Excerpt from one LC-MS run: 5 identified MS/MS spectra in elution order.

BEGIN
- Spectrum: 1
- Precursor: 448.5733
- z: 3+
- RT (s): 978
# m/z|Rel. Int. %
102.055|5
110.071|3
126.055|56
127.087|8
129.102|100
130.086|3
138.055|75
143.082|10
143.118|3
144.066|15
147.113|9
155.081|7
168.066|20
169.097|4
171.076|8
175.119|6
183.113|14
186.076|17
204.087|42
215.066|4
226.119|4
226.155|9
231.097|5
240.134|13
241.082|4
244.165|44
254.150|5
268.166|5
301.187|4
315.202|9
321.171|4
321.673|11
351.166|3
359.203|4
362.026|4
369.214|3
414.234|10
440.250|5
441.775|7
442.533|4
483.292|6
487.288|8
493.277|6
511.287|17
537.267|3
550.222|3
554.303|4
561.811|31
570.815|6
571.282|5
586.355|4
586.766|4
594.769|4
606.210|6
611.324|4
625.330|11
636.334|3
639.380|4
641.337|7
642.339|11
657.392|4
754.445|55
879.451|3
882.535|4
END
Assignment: EEKPAVT(+203.08)AAPK [90%]
Modifications: O-linked sugar of composition HexNAc1 on T7 | Elemental formula: C58H98N14O22
Peak assignments: {"102.055": "a1", "129.102": "y1-18", "130.086": "y1-17", "138.055": "HexNAc fragment oxonium", "143.082": "internal AA", "144.066": "HexNAc fragment oxonium", "147.113": "y1", "168.066": "HexNAc-2H2O oxonium", "169.097": "internal PA", "186.076": "HexNAc-H2O oxonium", "204.087": "HexNAc oxonium", "226.155": "y2-18", "231.097": "a2", "240.134": "internal AAP", "241.082": "b2-18", "244.165": "y2", "268.166": "internal PAV", "315.202": "y3", "369.214": "y4-17", "440.250": "internal PAVTA", "441.775": "y9(2+)", "487.288": "y5", "511.287": "internal PAVTAA", "537.267": "b5-18", "570.815": "Y0(2+)", "586.355": "y6", "636.334": "b6-18", "639.380": "y7-18", "657.392": "y7", "754.445": "y8", "879.451": "b9-18", "882.535": "y9"}

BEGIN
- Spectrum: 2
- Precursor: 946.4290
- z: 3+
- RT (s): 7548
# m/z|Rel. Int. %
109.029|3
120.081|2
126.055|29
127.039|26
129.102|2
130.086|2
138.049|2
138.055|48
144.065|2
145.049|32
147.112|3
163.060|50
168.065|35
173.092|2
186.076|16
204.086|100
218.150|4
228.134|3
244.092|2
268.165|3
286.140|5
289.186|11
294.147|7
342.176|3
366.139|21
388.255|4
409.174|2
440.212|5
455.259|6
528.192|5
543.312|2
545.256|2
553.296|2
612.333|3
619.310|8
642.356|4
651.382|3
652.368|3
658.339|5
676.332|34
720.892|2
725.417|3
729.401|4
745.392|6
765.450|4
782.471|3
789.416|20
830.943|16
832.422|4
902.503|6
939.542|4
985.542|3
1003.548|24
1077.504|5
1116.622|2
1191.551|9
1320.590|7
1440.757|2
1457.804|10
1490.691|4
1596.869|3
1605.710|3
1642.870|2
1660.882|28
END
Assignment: LNN(+1378.48)ITIIGPLDM(+15.99)K at M+1 [90%]
Modifications: an N-glycan of composition HexNAc2Hex6 on N3 and oxidation on M12 | Elemental formula: C116H198N18O60S
Peak assignments: {"129.102": "y1-18", "130.086": "y1-17", "138.055": "HexNAc fragment oxonium", "144.065": "HexNAc fragment oxonium", "147.112": "y1", "168.065": "HexNAc-2H2O oxonium", "186.076": "HexNAc-H2O oxonium", "204.086": "HexNAc oxonium", "228.134": "b2", "268.165": "internal IGP", "294.147": "y2", "342.176": "b3", "366.139": "HexHexNAc oxonium", "409.174": "y3", "455.259": "b4", "528.192": "Hex2HexNAc oxonium", "612.333": "y6-64", "619.310": "y5", "651.382": "b6-18", "652.368": "b6-17", "676.332": "y6", "725.417": "y7-64", "729.401": "Y0(2+)", "765.450": "b7-17", "782.471": "b7", "789.416": "y7", "830.943": "Y1(2+)", "902.503": "y8", "985.542": "y9-18", "1003.548": "y9", "1116.622": "y10", "1457.804": "Y0", "1660.882": "Y1"}

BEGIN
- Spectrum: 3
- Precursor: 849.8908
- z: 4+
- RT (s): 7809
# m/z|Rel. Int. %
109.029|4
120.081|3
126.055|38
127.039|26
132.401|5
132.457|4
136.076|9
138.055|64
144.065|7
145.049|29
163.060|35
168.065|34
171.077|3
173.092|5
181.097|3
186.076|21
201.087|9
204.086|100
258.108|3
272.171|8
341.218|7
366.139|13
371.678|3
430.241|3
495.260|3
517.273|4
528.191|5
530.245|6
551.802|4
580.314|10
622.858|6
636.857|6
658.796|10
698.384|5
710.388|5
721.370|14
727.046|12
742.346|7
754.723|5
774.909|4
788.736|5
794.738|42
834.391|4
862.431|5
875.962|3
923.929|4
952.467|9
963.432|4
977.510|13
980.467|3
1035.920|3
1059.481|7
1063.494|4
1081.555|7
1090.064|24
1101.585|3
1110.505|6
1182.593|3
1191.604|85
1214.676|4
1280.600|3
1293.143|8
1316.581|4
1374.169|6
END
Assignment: AELDLRPHGLGLFEN(+1216.42)SSAPR at M+1 [90%]
Modifications: an N-glycan of composition HexNAc2Hex5 on N15 | Elemental formula: C141H227N31O65
Peak assignments: {"120.081": "immonium F", "138.055": "HexNAc fragment oxonium", "144.065": "HexNAc fragment oxonium", "168.065": "HexNAc-2H2O oxonium", "173.092": "a2", "186.076": "HexNAc-H2O oxonium", "201.087": "b2", "204.086": "HexNAc oxonium", "272.171": "y2", "341.218": "internal GLGL", "366.139": "HexHexNAc oxonium", "371.678": "y7-18(2+)", "430.241": "y4", "495.260": "b9(2+)", "517.273": "y5", "528.191": "Hex2HexNAc oxonium", "551.802": "b10(2+)", "580.314": "b11(2+)", "636.857": "b12(2+)", "698.384": "b6", "710.388": "b13(2+)", "727.046": "Y0(3+)", "742.346": "y7-18", "774.909": "b14(2+)", "794.738": "Y1(3+)", "862.431": "Y2(3+)", "875.962": "y16(2+)", "1090.064": "Y0(2+)", "1191.604": "Y1(2+)", "1293.143": "Y2(2+)", "1374.169": "Y3(2+)"}

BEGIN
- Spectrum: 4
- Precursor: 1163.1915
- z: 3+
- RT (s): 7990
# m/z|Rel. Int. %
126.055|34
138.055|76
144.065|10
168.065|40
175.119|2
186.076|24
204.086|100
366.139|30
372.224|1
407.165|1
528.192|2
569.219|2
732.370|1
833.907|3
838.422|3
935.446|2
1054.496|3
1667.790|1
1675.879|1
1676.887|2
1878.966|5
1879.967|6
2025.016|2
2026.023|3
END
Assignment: VLPVN(+1809.67)VTDYC(+57.02)QLVR at M+2 [90%]
Modifications: an N-glycan of composition HexNAc5Hex4Fuc1 on N5 and carbamidomethylation on C10 | Elemental formula: C144H237N25O71S
Peak assignments: {"138.055": "HexNAc fragment oxonium", "144.065": "HexNAc fragment oxonium", "168.065": "HexNAc-2H2O oxonium", "175.119": "y1", "186.076": "HexNAc-H2O oxonium", "204.086": "HexNAc oxonium", "366.139": "HexHexNAc oxonium", "528.192": "Hex2HexNAc oxonium", "732.370": "y12(2+)", "838.422": "y6", "935.446": "y7-18", "1054.496": "y8", "1675.879": "Y0", "1676.887": "Y0 13C", "1878.966": "Y1", "1879.967": "Y1 13C", "2025.016": "Y1+Fuc", "2026.023": "Y1+Fuc 13C"}

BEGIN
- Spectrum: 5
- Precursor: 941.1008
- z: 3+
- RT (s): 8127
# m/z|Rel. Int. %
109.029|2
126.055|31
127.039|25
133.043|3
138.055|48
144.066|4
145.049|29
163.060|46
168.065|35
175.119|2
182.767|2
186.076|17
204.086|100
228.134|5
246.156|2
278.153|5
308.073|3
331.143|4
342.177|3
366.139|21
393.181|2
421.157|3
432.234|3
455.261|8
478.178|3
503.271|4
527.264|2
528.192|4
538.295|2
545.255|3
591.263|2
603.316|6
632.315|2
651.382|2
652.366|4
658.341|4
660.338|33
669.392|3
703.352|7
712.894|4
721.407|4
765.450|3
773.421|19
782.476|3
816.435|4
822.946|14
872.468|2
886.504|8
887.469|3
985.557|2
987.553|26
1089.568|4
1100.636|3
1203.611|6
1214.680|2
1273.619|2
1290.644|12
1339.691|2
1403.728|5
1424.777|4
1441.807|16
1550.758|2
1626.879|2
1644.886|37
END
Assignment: LNN(+1378.48)ITIIGPLDMK at M+1 [90%]
Modifications: an N-glycan of composition HexNAc2Hex6 on N3 | Elemental formula: C116H198N18O59S
Peak assignments: {"138.055": "HexNAc fragment oxonium", "144.066": "HexNAc fragment oxonium", "168.065": "HexNAc-2H2O oxonium", "186.076": "HexNAc-H2O oxonium", "204.086": "HexNAc oxonium", "228.134": "b2", "278.153": "y2", "342.177": "b3", "366.139": "HexHexNAc oxonium", "393.181": "y3", "455.261": "b4", "528.192": "Hex2HexNAc oxonium", "538.295": "b5-18", "603.316": "y5", "651.382": "b6-18", "652.366": "b6-17", "660.338": "y6", "669.392": "b6", "721.407": "Y0(2+)", "765.450": "b7-17", "773.421": "y7", "782.476": "b7", "822.946": "Y1(2+)", "886.504": "y8", "987.553": "y9", "1100.636": "y10", "1214.680": "y11", "1441.807": "Y0", "1644.886": "Y1"}

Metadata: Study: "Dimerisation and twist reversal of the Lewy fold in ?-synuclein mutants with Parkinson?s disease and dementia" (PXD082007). organism=Homo sapiens. The protease used was trypsin. Fragment ions were generated by HCD.